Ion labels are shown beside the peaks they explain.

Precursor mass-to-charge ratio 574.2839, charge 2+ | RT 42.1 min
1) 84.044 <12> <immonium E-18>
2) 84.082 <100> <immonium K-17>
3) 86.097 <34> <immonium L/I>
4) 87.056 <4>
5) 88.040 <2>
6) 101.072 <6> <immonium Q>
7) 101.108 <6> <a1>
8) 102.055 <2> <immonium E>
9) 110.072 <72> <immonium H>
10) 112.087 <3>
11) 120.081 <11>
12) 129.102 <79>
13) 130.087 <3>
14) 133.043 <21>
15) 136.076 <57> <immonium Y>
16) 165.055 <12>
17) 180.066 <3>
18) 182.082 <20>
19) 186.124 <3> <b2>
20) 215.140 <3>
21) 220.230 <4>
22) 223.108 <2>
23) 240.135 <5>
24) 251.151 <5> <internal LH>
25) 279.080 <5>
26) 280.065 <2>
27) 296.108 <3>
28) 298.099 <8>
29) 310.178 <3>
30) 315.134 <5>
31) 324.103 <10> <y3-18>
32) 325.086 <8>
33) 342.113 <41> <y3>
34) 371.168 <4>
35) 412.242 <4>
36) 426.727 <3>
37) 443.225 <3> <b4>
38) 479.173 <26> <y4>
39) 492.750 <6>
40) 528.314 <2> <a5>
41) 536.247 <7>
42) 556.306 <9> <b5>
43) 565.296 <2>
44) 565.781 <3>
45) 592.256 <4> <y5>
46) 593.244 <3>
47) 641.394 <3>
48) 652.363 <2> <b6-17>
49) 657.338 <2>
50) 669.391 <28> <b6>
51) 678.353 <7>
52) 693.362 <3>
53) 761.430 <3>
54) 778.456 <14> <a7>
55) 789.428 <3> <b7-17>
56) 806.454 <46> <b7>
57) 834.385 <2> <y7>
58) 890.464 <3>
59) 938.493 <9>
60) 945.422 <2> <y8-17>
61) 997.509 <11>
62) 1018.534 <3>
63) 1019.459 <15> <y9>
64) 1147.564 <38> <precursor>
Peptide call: KGQEILHCYG (99%)
Modified residues: none
Monoisotopic mass: 1146.5492 Da
Error: +3.5 ppm
Share of listed intensity explained: 66%
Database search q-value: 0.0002
From protein: Protein-lysine N-methyltransferase SMYD4 (SMYD4, Q8IYR2)
Residues: 565-574
Species: Homo sapiens
Precursor neutral mass: 1146.553 Da

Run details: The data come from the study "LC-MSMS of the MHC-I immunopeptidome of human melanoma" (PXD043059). Derived from Homo sapiens. Sample conditions: extract: MHC class I immunoprecipitated peptides. These peptides were analyzed without prior protease digestion. Mass spectrometer: orbitrap.